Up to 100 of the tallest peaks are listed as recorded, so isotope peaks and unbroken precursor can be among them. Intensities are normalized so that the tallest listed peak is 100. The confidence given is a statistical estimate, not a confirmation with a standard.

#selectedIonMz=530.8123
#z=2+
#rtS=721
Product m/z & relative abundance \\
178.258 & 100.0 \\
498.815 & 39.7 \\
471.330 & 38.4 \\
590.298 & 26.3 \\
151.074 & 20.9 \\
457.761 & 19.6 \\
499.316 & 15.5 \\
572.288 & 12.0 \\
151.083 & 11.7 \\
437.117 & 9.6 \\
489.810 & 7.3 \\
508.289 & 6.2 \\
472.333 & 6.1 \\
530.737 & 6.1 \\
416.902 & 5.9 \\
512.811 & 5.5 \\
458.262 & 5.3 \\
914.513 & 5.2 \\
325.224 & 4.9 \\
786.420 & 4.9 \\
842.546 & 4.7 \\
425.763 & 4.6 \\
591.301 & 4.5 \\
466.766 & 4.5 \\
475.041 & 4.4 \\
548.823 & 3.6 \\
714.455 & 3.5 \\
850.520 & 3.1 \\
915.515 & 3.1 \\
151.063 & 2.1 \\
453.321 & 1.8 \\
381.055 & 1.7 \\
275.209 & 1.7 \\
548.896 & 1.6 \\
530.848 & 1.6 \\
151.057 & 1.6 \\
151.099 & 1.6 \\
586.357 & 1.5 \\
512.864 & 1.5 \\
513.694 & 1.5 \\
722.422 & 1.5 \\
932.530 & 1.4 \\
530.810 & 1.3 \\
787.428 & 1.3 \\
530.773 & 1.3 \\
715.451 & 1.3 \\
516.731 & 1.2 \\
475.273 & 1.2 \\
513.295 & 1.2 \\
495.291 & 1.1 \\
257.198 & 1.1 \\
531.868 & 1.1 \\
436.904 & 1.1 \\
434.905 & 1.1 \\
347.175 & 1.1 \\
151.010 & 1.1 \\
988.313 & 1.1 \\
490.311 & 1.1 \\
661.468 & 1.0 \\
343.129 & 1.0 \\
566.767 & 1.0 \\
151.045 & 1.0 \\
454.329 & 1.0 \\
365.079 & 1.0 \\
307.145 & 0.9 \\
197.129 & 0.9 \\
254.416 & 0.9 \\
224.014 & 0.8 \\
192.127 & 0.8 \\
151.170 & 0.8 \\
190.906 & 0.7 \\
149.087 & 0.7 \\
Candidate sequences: {"AM(+15.99)KKDPVKK": "confident"}
Modified residues: oxidation on M2
Chemical formula: C46H85N13O13S
Calculated monoisotopic mass: 1059.6111 Da
Error: -0.9 ppm
Matched intensity: 48%
Bonds covered: 7 of 8
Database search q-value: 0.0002
Source protein: Heterogeneous nuclear ribonucleoprotein A/B (HNRNPAB, Q99729)
Protein's organism: Homo sapiens
Neutral mass: 1059.610 Da
Labelled peaks:
| m/z | ion |
|---|---|
| 275.209 | y2 +KK |
| 471.330 | y4 +PV |
| 586.357 | y5 +D |
| 714.455 | y6 +K |
| 842.546 | y7 +K |
| 495.291 | y8^2 +M(+15.99) |
| 347.175 | b3 +AM(+15.99)K |
| 475.273 | b4 +K |
| 590.298 | b5 +D |
| 786.420 | b7 +PV |
| 914.513 | b8 +K |
| 457.761 | b8^2 |
| 257.198 | y2-H2O |
| 453.321 | y4-H2O |
| 572.288 | b5-H2O |
| 722.422 | b7-CH4SO |
| 850.520 | b8-CH4SO |
| 498.815 | parent-CH4SO^2 |
| 530.810 | parent^2 |
| 325.224 | internal-PVK |
| 458.262 | b8^2 13C |
| 472.333 | y4 13C |
| 499.316 | parent-CH4SO^2 13C |
| 591.301 | b5 13C |
| 787.428 | b7 13C |
| 915.515 | b8 13C |

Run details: Organism of origin: Homo sapiens. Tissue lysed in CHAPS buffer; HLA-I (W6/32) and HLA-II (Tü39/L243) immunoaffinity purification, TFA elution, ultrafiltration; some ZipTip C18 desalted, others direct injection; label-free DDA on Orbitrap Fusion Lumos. The sample: material: brain tumor tissue; clinical group: medulloblastoma; extract: HLA class I immunoprecipitation (W6/32). Protease digestion: not performed. Instrument: Orbitrap Fusion Lumos (fragmentation by CID).